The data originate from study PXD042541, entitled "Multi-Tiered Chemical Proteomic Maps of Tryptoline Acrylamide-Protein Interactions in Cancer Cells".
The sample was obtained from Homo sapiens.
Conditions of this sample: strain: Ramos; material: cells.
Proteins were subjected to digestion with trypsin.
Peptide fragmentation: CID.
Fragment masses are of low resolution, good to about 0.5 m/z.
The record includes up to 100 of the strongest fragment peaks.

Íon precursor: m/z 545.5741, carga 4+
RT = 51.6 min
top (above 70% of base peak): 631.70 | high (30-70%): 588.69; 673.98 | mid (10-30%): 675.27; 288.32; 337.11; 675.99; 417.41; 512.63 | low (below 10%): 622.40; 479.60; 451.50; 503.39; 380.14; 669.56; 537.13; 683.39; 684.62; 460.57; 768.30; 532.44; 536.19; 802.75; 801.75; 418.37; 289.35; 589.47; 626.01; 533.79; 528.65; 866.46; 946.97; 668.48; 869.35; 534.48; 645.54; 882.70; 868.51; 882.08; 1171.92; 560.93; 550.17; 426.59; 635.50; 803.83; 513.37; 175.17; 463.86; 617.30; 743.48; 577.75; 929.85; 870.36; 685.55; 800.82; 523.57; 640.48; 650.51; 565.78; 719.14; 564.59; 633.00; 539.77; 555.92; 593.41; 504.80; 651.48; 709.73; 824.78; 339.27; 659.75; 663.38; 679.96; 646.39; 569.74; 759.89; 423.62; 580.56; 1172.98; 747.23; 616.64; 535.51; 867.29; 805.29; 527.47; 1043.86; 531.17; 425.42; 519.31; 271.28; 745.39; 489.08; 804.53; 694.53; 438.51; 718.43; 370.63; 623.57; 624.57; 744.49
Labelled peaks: 175.17 (y1 +R), 288.32 (y2 +I), 417.41 (y3 +E), 532.44 (y4 +D), 645.54 (y5 +I), 801.75 (y7 +GV), 1171.92 (y10 +EIQ), 479.60 (b7+++), 768.30 (b8++ +V), 512.63 (b8+++), 882.08 (b10++ +ID), 588.69 (b10+++), 631.70 (b11+++ +E), 418.37 (y3 13C), 646.39 (y5 13C), 1172.98 (y10 13C)
Likeliest peptide: (+304.21)-RK(+304.21)DEIQGVIDEIR
Chance of being right: 0.98
Could also be: none
Mods: a TMTpro tag on the N-terminus and a TMTpro tag on K2
Precursor mass error: +2.5 ppm
Share of listed intensity explained: 45%
Measured neutral mass: 2178.267 Da
Order taken from the database: R1-D3, E4-Q6